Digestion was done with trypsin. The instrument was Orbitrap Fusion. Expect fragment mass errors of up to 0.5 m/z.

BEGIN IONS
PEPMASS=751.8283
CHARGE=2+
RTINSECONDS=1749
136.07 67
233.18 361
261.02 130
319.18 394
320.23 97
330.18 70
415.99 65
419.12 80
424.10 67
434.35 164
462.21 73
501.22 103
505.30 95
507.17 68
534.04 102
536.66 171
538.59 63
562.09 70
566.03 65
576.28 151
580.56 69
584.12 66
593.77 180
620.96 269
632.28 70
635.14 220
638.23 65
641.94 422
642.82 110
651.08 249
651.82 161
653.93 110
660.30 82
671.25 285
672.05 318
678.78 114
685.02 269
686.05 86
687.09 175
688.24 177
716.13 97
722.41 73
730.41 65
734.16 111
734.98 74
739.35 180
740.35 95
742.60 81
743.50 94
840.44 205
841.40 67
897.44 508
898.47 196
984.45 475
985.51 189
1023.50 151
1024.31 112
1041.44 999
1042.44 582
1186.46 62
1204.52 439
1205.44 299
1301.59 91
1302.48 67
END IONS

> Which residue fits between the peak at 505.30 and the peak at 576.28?
The gap equals 70.98 and corresponds to alanine (A), which has a residue mass of 71.04.

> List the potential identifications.
GGSPYGSGTYAADGSR
Probability: 99%

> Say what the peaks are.
136.07  imm(Y)
319.18  y3
434.35  y4 or a5
462.21  b5
501.22  b6-H2O
505.30  y5
576.28  y6
593.77  y12-H2O²⁺
722.41  y7-NH3
739.35  y7
740.35  y7 isotope
840.44  y8
841.40  y8 isotope
897.44  y9
898.47  y9 isotope
984.45  y10
985.51  y10 isotope
1023.50  y11-H2O
1024.31  y11-H2O isotope
1041.44  y11
1042.44  y11 isotope
1186.46  y12-H2O
1204.52  y12
1205.44  y12 isotope
1301.59  y13
1302.48  y13 isotope

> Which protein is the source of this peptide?
Probable NAD(P)H dehydrogenase (quinone) FQR1-like 3 (At5g58800, Q9LUX9), residues 162 to 177.

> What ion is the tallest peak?
Identity of m/z 1041.44: y11 - the last 11 residues (GSGTYAADGSR), charge 1+.

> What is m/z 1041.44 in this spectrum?
The signal at m/z 1041.44 corresponds to y11, namely the last 11 residues (GSGTYAADGSR), charge 1+.